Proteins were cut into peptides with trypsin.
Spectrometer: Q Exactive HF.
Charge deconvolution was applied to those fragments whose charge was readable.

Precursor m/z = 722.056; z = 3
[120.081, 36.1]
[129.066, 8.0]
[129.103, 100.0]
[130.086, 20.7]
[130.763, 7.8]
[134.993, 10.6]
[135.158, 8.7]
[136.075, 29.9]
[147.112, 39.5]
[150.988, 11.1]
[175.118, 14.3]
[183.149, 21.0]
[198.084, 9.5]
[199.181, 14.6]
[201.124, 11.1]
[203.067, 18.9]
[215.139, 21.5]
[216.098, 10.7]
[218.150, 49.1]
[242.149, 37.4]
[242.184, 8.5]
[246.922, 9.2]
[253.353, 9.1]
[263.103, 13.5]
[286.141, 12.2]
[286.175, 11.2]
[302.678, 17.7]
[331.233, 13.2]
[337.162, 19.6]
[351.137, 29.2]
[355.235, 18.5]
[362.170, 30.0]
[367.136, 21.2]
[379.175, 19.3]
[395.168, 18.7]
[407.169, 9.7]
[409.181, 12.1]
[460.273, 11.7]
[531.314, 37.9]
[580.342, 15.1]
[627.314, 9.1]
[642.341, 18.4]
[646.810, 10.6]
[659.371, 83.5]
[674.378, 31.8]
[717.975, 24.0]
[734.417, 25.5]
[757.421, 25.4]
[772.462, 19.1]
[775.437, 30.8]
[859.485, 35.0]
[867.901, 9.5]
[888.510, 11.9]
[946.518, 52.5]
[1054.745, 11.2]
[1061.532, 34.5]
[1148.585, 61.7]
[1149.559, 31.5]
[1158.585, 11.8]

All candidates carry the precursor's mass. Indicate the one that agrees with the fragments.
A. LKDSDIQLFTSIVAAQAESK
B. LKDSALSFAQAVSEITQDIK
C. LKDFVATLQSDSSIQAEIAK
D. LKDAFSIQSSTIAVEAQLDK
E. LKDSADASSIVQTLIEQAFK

Choose C, LKDFVATLQSDSSIQAEIAK.

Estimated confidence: 0.99
Assignments: 120.081: immonium F, 129.103: y(1)-18, 130.086: y(1)-17, 147.112: y(1), 201.124: y(2)-17, 203.067: SD internal, 215.139: TL internal, 216.098: QS internal, 218.150: y(2), 242.149: LQ internal, 242.184: b(2), 263.103: DF internal, 286.175: ATL internal, 331.233: y(3), 362.170: DFV internal, 460.273: y(4), 531.314: y(5), 642.341: y(6)-17, 659.371: y(6), 674.378: b(6), 757.421: b(7)-18, 772.462: y(7), 775.437: b(7), 859.485: y(8), 888.510: b(8), 946.518: y(9), 1061.532: y(10), 1148.585: y(11)